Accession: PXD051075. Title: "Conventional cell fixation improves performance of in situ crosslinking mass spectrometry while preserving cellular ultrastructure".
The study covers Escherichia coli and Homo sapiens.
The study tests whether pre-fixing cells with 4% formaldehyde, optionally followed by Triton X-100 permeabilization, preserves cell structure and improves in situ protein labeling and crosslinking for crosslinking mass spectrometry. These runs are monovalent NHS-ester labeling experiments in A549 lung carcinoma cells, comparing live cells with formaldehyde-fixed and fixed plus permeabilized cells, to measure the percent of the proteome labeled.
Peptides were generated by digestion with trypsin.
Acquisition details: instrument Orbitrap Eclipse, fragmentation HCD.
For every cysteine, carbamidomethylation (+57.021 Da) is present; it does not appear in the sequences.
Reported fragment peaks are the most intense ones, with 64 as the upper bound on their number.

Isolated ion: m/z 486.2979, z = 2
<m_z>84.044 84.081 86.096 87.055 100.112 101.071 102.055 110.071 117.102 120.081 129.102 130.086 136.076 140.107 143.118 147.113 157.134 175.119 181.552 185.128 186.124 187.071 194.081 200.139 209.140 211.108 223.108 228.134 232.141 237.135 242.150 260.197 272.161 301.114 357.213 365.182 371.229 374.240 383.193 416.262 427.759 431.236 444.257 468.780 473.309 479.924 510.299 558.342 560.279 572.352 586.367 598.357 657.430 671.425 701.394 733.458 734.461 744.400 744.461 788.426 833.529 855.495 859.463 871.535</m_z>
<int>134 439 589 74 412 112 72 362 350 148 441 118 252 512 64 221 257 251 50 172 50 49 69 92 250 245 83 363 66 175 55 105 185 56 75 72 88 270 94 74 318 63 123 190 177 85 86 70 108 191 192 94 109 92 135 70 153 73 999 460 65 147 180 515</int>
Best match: VQSK[+56.0262]VNLK, 0.90
Molecular formula: C43H78N12O13
Monoisotopic mass: 970.5811 Da
Error: +0.1 ppm
Matched intensity: 43%
Bonds covered: 6 of 7
Protein: Cytoplasmic dynein 1 heavy chain 1 (DYNC1H1, Q14204)
Residues: 1112-1119
Species: Homo sapiens
Measured neutral mass: 970.581 Da
Peak annotations: Imm-Q-NH3 (84.044); Imm-K-NH3 (84.081); Imm-L/I (86.096); Imm-N (87.055); Imm-Q (101.071); y1-H2O (129.102); y1-NH3 (130.086); y1 (147.113); a2 (200.139); b2-NH3 (211.108); b2 (228.134); y2 (260.197); y3-NH3 (357.213); int. SK[+56.0262]V (371.229); y3 (374.240); y7-H2O++ (427.759); y4 (473.309); b5 (598.357); y5 (657.430); y6 (744.461); y7-NH3 (855.495)